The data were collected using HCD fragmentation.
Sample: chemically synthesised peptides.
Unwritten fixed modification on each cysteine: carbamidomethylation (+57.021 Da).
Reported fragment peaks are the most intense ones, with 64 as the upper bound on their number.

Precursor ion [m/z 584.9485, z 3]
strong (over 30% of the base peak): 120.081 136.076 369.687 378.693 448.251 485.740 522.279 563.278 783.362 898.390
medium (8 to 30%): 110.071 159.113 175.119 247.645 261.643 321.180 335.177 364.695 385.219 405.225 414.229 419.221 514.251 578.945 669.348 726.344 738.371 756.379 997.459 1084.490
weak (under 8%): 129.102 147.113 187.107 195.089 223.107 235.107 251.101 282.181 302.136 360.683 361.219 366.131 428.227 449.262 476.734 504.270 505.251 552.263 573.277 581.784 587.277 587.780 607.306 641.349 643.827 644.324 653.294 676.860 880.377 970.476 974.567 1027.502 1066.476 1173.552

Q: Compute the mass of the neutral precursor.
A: Mass (neutral) 1751.824 Da, computed as (m/z − 1.00728) × 3.

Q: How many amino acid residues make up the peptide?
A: Peptide length = 15 residues.

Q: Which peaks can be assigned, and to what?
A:
imm H	110.071
imm F	120.081
imm Y	136.076
int. SV-CO	159.113
y1	175.119
int. SV	187.107
int. FS	235.107
b4++	261.643
int. SVD	302.136
b5++	335.177
y3	361.219
int. YDS	366.131
b6-H2O++	369.687
b6++	378.693
b3	385.219
b7-H2O++	419.221
b7++	428.227
y4	448.251
b8-H2O++	476.734
b8++	485.740
b4-H2O	504.270
b4-NH3	505.251
b9++	514.251
b4	522.279
y5	563.278
parent-H2O+++	578.945
a5	641.349
b11++	653.294
b5	669.348
y6	726.344
b6-H2O	738.371
b6	756.379
y7	783.362
y8-H2O	880.377
y8	898.390
b8	970.476
y9	997.459
b9	1027.502
y10-H2O	1066.476
y10	1084.490

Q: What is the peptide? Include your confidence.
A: RLDHFSVDGYDSSVR
Probability: 0.99
Alternatives: none

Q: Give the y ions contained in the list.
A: y1, y3, y4, y5, y6, y7, y8, y9 and y10.

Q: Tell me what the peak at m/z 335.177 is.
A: At m/z 335.177 the ion is b5++, which denotes the first 5 residues (RLDHF), charge 2+.

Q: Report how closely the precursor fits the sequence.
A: The calculated m/z equals 584.9482; accordingly, the error equals +0.5 ppm.

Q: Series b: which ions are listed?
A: b3, b4, b5, b6, b7, b8, b9 and b11.